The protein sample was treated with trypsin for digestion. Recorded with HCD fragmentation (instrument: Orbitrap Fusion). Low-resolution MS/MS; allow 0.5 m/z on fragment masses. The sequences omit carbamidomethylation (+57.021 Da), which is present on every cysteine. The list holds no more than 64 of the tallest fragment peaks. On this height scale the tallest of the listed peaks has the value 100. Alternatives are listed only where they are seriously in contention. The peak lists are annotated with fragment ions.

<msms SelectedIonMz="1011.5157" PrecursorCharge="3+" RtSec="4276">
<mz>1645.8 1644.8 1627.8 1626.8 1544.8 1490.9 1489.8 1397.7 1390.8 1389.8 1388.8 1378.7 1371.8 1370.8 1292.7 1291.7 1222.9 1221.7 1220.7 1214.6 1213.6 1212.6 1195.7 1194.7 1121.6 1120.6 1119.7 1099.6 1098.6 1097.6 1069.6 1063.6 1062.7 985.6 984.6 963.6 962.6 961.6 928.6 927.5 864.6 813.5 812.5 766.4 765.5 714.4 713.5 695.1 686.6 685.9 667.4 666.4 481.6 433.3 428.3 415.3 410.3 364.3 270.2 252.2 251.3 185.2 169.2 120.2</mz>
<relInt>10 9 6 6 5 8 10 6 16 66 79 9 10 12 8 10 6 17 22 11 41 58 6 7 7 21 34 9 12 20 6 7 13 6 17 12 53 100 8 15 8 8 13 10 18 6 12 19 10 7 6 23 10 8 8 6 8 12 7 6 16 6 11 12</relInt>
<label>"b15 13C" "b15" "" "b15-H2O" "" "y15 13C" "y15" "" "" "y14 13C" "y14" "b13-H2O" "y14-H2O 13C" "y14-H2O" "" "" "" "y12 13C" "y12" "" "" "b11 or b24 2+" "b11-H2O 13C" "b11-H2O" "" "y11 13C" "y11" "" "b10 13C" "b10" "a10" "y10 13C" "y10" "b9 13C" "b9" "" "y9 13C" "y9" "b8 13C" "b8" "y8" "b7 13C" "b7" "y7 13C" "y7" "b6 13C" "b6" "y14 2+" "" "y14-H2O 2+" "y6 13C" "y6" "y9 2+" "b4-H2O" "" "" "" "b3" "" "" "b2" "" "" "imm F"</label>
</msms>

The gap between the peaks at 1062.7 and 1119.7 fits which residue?
That is a gap of 57.0, so it matches glycine (G) (residue mass 57.0).

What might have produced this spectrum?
{"IHLSFDVDGLDPSFTPATGTPVVGGLTYR": 0.99}

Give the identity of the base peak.
What appears at m/z 961.6 is y9, namely the last 9 residues (PVVGGLTYR), charge 1+.